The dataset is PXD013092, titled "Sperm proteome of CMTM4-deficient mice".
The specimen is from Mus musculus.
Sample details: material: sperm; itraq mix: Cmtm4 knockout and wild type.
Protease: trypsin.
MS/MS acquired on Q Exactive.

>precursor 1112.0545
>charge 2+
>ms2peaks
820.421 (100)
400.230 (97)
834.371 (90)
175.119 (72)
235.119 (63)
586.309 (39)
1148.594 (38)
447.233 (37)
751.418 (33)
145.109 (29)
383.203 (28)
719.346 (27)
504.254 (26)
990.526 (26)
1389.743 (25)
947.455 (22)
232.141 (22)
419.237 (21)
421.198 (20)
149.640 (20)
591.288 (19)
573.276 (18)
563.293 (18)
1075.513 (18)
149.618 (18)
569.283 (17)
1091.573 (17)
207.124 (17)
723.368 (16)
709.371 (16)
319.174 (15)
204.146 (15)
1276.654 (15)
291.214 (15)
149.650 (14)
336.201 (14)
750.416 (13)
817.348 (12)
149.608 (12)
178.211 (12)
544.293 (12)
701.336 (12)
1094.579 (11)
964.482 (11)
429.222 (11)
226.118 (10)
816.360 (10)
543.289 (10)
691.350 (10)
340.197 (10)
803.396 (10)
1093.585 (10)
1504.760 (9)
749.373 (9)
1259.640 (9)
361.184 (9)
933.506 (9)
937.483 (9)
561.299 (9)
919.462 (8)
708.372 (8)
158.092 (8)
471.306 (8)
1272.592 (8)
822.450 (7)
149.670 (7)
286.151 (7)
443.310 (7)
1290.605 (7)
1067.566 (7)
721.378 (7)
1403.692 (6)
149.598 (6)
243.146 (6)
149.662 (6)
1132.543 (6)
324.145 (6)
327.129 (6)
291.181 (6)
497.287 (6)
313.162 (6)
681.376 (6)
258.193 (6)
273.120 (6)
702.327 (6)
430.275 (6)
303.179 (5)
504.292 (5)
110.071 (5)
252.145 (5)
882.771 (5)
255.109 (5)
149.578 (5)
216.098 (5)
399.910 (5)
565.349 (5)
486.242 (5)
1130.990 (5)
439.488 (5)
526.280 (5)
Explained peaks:
y1 +R 175.119
y2 +Q 303.179
y3 +P 400.230
y4 +W 586.309
y5 +H 723.368
y6 +P 820.421
y7 +L 933.506
y8 +G 990.526
y9 +T 1091.573
y10 +G 1148.594
y11 +Q 1276.654
y12 +L 1389.743
y13 +D 1504.760
b1 +[iTRAQ4plex]-S 232.141
b2 +S 319.174
b3 +Q 447.233
b4 +G 504.254
b5 +S 591.288
b6 +Q 719.346
b7 +D 834.371
b8 +L 947.455
b9 +Q 1075.513
b10 +G 1132.543
b12 +TG 1290.605
b13 +L 1403.692
y1-NH3 158.092
y2-NH3 286.151
y3-NH3 383.203
y4-NH3 569.283
y6-NH3 803.396
b3-H2O 429.222
b4-H2O 486.242
b5-H2O 573.276
b6-H2O 701.336
b7-H2O 816.360
b7-NH3 817.348
b12-H2O 1272.592
a1 204.146
a2 291.181
a3 419.237
a5 563.293
a6 691.350
a8 919.462
internal-PH-CO 207.124
internal-SQ 216.098
internal-PQ 226.118
internal-PH 235.119
internal-SQG-H2O 255.109
internal-SQG 273.120
internal-HW 324.145
internal-PHW 421.198
Imm-H 110.071
cleaved tag 145.109
Peptide: [iTRAQ4plex]-SSQGSQDLQGTGLPHWPQR (0.99)
Molecular formula: C92[13C]3H147N30[15N]O31; Mass error: -0.3 ppm; Intensity explained: 73%; Protein match: Radial spoke head protein 6 homolog A (Rsph6a, Q8CDR2); Position in protein: 51-69; Taxon: Mus musculus; Observed mass: 2222.094 Da; Residues the ladder does not order: none